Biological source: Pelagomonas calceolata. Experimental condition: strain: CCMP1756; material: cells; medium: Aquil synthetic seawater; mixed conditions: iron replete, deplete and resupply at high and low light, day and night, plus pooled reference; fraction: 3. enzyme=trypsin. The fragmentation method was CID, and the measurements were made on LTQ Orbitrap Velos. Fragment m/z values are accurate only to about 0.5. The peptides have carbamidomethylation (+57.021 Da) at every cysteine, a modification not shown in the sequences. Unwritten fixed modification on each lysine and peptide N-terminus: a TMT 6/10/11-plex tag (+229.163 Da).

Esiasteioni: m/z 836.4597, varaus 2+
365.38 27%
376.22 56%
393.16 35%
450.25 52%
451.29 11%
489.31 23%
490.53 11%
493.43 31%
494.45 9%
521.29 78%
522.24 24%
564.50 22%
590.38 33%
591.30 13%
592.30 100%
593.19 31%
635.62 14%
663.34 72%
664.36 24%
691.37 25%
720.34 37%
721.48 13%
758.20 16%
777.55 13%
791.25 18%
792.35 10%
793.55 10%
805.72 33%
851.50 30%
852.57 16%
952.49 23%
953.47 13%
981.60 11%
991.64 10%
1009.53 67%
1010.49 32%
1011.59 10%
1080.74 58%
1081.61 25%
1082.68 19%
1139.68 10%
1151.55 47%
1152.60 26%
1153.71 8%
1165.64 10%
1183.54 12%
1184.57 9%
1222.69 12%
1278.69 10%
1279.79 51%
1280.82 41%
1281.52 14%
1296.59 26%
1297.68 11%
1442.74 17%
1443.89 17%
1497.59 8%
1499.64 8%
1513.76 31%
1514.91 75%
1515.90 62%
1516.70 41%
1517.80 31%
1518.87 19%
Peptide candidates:
#1 YGAAAGTCTTLK, 99%
Elemental formula: C67[13C]8H124N16[15N]2O22S
Monoisotopic mass: 1670.9067 Da
Precursor mass error: -1.1 ppm
Matched intensity: 65%
Backbone bonds with an ion: 11 of 11
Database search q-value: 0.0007
Protein match: Uncharacterized protein (PECAL_5P24030, A0A8J2SX54)
Residues: 277-288
Organism: Pelagomonas calceolata
Annotation: 376.22 y1; 489.31 y2; 590.38 y3; 691.37 y4; 851.50 y5; 952.49 y6; 1009.53 y7; 1080.74 y8; 1151.55 y9; 1222.69 y10; 1279.79 y11; 393.16 b1; 450.25 b2; 521.29 b3; 592.30 b4; 663.34 b5; 720.34 b6; 1183.54 b10; 1296.59 b11; 1278.69 b11-H2O; 451.29 b2 M+1; 522.24 b3 M+1; 591.30 y3 M+1; 593.19 b4 M+1; 664.36 b5 M+1; 721.48 b6 M+1; 852.57 y5 M+1; 953.47 y6 M+1; 1010.49 y7 M+1; 1081.61 y8 M+1; 1152.60 y9 M+1; 1184.57 b10 M+1; 1280.82 y11 M+1; 1297.68 b11 M+1